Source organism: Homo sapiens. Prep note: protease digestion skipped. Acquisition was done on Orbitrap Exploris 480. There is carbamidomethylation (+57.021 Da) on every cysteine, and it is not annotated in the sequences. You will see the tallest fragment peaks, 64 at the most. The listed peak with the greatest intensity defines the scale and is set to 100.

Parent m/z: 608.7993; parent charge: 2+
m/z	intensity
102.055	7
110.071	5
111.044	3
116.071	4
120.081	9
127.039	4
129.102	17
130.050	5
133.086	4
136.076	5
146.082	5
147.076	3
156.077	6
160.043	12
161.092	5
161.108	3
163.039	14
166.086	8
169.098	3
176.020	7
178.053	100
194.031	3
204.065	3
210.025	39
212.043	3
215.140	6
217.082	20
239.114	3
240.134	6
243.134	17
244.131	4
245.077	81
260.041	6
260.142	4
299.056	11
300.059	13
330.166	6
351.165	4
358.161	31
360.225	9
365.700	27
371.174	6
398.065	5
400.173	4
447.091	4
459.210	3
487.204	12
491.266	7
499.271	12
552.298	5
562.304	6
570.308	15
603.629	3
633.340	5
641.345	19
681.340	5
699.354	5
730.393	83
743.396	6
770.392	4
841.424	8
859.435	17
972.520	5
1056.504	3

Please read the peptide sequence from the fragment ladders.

For precursor m/z 608.7993 and charge 2+: neutral mass 1215.584 Da.

y series, C-terminal end first, starting from the mass of water plus a proton (19.018):
y2 161.092: +142.074 = maybe A + A
y4 360.225: +199.133 = perhaps A + K (order unknown)
y5 491.266: +131.041 = M
y6 562.304: +71.038 = A
y7 633.340: +71.036 = A
y8 730.393: +97.053 = P
y9 859.435: +129.042 = E
y10 972.520: +113.085 = L/I
Beyond the last y ion, up to the whole peptide (MH+): 244.07 = perhaps D + E, or M(+15.99) + P (order unknown)

With a proton (1.007) as the starting point, the b ladder from the N-terminus reads:
b2 245.077: +244.070 = perhaps D + E, or M(+15.99) + P (order unknown)
b3 358.161: +113.084 = L/I
b4 487.204: +129.043 = E
b? 1056.504: +569.300 = an unresolved gap
Mass difference, last b ion to MH+ minus H2O: 142.08 = maybe A + A

Reading, N- to C-terminus: [244.070 Da]LEPAAM[199.133 Da][142.074 Da] (unresolved stretches are given as masses). Leu and Ile weigh the same, so both are written L.

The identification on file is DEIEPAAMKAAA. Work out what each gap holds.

244.070 Da is DE, whose residues add up to 244.070.
199.133 Da is KA, whose residues add up to 199.132.
142.074 Da is AA, whose residues add up to 142.074.
Calculated mass 1215.581 Da; observed 1215.584 Da.

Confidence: very strong
Ion assignments:
730.393	y8
245.077	b2
358.161	b3
365.700	y8++
217.082	a2
243.134	int. EI
859.435	y9
570.308	int. PAAMKA
499.271	int. PAAMK
487.204	b4
360.225	y4
841.424	y9-H2O
491.266	y5
102.055	immonium E
562.304	y6
215.140	int. EI-CO
330.166	a3
371.174	int. PAAM
240.134	int. PAA
161.092	y2
633.340	y7
972.520	y10
260.142	int. MK
169.098	int. PA
1056.504	b10
459.210	a4